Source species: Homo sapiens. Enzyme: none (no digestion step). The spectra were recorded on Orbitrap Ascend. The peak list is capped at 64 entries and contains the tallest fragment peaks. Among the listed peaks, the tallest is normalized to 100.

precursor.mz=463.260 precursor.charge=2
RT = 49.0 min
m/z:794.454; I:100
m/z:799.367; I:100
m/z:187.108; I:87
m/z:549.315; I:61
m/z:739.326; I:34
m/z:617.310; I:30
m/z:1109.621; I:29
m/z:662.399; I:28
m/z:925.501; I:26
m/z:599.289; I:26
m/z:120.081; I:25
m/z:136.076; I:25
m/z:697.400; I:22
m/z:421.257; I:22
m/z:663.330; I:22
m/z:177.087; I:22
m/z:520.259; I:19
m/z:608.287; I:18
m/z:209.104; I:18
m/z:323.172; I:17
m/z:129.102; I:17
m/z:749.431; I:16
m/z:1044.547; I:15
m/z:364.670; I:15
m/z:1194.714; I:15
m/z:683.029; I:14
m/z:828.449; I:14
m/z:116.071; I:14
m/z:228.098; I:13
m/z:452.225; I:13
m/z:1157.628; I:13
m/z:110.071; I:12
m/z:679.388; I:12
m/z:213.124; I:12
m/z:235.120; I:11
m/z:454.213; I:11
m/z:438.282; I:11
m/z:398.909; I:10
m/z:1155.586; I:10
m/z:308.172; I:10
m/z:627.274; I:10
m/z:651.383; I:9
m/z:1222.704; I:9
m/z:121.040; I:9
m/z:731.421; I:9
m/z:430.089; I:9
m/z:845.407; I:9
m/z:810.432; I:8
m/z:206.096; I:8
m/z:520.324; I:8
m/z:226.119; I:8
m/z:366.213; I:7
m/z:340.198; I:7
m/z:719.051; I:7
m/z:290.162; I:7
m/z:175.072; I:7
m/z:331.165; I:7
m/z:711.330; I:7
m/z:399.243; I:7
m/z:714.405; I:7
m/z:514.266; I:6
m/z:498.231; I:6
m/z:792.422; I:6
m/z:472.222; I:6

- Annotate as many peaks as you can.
    177.087 y2 +SA
  209.104 b2 +HA
  308.172 b3 +V
  421.257 b4 +L
  549.315 b5 +Q
  662.399 b6 +I
  749.431 b7 +S
  290.162 b3-18
  731.421 b7-18
  366.213 b7-18^2
  110.071 imm H

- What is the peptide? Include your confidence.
  1) HAVLQISSA (confidence 99%)

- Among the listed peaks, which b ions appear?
  b2, b3, b4, b5, b6 and b7.

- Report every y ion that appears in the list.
  y2.